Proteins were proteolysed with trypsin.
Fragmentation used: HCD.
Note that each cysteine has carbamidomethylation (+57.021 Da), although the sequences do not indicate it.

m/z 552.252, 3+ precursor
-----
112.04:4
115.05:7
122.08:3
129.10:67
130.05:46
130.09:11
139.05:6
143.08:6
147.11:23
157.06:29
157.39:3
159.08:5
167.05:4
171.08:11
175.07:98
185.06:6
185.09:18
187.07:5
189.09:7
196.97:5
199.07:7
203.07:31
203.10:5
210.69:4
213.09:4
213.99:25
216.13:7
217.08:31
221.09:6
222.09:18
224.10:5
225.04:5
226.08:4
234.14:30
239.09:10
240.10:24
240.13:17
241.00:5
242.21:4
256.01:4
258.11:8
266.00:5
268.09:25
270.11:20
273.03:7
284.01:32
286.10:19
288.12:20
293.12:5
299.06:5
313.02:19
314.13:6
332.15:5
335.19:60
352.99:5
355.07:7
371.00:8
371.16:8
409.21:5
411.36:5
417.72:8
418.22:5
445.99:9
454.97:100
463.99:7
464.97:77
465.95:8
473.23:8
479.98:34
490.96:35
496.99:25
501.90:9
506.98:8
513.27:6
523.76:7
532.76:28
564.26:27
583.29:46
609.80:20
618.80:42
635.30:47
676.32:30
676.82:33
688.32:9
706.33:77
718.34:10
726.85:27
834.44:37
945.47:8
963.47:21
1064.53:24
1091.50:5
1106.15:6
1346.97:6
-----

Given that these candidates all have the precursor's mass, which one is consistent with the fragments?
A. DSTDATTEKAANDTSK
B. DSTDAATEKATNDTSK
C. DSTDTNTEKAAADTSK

(A)
Matched b and y ions by option: 17 for A, 10 for B and 7 for C.

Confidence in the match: near certain
Ions assigned:
m/z 147.11: y1
m/z 234.14: y2
m/z 335.19: y3
m/z 564.26: y5
m/z 635.30: y6
m/z 706.33: y7
m/z 834.44: y8
m/z 417.72: y8^2+
m/z 963.47: y9
m/z 1064.53: y10
m/z 532.76: y10^2+
m/z 583.29: y11^2+
m/z 618.80: y12^2+
m/z 676.32: y13^2+
m/z 726.85: y14^2+
m/z 203.07: b2
m/z 1091.50: b11
m/z 129.10: y1-H2O
m/z 130.09: y1-NH3
m/z 216.13: y2-H2O
m/z 688.32: y7-H2O
m/z 409.21: y8-NH3^2+
m/z 945.47: y9-H2O
m/z 473.23: y9-H2O^2+
m/z 523.76: y10-H2O^2+
m/z 609.80: y12-H2O^2+
m/z 718.34: y14-NH3^2+
m/z 185.06: b2-H2O
m/z 286.10: b3-H2O
m/z 175.07: a2
m/z 143.08: internal-AA
m/z 159.08: internal-DA-CO
m/z 171.08: internal-ST-H2O
m/z 185.09: internal-TT-H2O
m/z 187.07: internal-DA
m/z 189.09: internal-ST
m/z 199.07: internal-TD-H2O
m/z 203.10: internal-TT
m/z 217.08: internal-TD
m/z 270.11: internal-TDA-H2O
m/z 288.12: internal-TDA
m/z 314.13: internal-TTE-H2O
m/z 332.15: internal-TTE
m/z 676.82: y13^2+ M+1